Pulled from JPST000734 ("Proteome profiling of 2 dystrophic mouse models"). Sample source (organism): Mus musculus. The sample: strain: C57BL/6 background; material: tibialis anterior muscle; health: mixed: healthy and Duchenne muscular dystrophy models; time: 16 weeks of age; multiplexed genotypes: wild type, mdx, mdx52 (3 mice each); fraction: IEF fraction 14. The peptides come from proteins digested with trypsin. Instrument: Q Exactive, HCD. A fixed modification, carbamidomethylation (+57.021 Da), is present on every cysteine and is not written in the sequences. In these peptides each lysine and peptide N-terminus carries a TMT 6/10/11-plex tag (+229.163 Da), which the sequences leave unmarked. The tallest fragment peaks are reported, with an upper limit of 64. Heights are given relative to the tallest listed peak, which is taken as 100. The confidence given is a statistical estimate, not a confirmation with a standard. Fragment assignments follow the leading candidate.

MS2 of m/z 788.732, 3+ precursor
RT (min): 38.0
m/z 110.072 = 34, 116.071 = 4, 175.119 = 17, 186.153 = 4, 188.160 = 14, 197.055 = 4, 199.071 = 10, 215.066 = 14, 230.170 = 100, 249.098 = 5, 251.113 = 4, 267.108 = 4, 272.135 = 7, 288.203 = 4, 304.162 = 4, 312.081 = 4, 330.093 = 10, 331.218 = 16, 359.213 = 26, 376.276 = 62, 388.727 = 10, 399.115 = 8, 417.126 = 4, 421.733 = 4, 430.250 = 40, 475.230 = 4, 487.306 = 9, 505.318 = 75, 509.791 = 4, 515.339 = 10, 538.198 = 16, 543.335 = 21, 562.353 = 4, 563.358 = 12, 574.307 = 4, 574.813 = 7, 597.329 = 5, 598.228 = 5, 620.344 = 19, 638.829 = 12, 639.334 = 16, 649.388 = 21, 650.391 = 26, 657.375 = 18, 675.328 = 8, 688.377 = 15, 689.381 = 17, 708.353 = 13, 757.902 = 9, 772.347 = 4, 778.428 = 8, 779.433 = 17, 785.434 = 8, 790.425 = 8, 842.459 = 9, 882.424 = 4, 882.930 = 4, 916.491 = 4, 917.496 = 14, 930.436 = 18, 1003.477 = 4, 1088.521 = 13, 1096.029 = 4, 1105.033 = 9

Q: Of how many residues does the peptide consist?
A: 16 amino acid residues.

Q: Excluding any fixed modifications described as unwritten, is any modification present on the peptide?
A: No.

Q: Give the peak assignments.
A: 376.276 -> y1; 505.318 -> y2; 620.344 -> y3; 388.727 -> y4^2+; 509.791 -> y6^2+; 574.307 -> y7^2+; 638.829 -> y8^2+; 1003.477 -> y15^2+; 359.213 -> b1; 430.250 -> b2; 543.335 -> b3; 657.375 -> b4; 785.434 -> b5; 842.459 -> b6; 1088.521 -> b8; 930.436 -> b14^2+; 487.306 -> y2-H2O; 331.218 -> a1; 515.339 -> a3; 272.135 -> int(RD); 230.170 -> cleaved tag; 639.334 -> y8^2+ M+1

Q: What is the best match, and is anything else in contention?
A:
1. EAINQGMDEELERDEK, 0.99

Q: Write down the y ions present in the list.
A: y1, y2, y3, y4, y6, y7, y8 and y15.